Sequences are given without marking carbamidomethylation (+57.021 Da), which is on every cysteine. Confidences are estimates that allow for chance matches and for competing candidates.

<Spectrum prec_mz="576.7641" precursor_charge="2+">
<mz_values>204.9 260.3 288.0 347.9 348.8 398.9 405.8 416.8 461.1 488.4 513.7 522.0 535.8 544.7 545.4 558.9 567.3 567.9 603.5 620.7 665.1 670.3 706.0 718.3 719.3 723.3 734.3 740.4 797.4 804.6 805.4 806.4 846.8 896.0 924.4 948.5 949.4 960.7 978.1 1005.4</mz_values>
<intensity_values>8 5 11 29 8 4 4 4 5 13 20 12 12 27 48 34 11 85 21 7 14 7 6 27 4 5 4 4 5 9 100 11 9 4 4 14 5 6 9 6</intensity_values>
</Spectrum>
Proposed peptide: M[Oxidation]GE[Methyl]SDDSILR
Certainty: probable
Elemental formula: C45H77N13O20S; Bonds covered: 7 of 9; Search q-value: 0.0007; Organism: Homo sapiens; Measured neutral mass: 1151.514 Da
Labelled peaks:
  204.9 b2
  288.0 y2
  347.9 b3
  488.4 y4
  567.9 parent-H2O++
  603.5 y5
  665.1 b6
  718.3 y6
  719.3 y6 isotope
  805.4 y7
  806.4 y7 isotope
  948.5 y8
  949.4 y8 isotope
  1005.4 y9

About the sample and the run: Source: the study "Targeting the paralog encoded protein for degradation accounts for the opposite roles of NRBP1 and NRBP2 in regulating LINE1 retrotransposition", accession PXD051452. Taxon: Homo sapiens. Sample details: strain: MCF-7; material: cells; extract: immunoprecipitate, in-gel trypsin digest. The sample was digested using trypsin. Fragment tolerance: 0.5 m/z.